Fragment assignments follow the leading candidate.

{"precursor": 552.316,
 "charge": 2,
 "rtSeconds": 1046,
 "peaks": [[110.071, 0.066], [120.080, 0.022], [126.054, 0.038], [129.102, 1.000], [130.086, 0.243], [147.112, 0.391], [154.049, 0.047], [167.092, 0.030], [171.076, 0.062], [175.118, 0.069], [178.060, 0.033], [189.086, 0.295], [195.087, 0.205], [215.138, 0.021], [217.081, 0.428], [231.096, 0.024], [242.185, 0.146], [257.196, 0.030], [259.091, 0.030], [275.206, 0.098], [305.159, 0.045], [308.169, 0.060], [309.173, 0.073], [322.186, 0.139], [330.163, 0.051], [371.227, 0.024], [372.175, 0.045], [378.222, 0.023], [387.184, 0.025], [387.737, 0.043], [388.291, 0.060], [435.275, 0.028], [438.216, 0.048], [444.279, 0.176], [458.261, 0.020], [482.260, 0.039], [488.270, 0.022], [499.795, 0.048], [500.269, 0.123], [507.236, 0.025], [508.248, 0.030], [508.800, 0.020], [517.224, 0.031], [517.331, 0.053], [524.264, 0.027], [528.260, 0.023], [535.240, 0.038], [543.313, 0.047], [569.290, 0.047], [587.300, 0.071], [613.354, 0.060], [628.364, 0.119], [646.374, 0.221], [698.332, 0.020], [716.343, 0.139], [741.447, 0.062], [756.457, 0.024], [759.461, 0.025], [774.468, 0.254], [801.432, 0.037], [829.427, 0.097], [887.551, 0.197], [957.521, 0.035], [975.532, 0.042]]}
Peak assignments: y1 = 147.112 | y2 = 275.206 | y3 = 388.291 | y4 = 517.331 | y5 = 646.374 | y6 = 774.468 | y6^2+ = 387.737 | y7 = 887.551 | y7^2+ = 444.279 | b2 = 217.081 | b3 = 330.163 | b4 = 458.261 | b5 = 587.300 | b6 = 716.343 | b7 = 829.427 | b8 = 957.521 | y1-H2O = 129.102 | y1-NH3 = 130.086 | y2-H2O = 257.196 | y5-H2O = 628.364 | y6-H2O = 756.457 | y7-H2O^2+ = 435.275 | b5-H2O = 569.290 | b6-H2O = 698.332 | a2 = 189.086 | a7 = 801.432 | p-H2O^2+ = 543.313 | int(EE-CO) = 231.096 | int(IK) = 242.185 | int(EE) = 259.091 | int(IKE) = 371.227 | int(EEL) = 372.175 | int(KEE) = 387.184 | int(IKEE) = 500.269
Interpretation: ESIKEELKK
Reliability: 70%
Not ruled out: n/a
Precursor neutral mass: 1102.617 Da

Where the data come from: enzyme=trypsin. Instrument used: Orbitrap Exploris 480. Fragmentation used: HCD.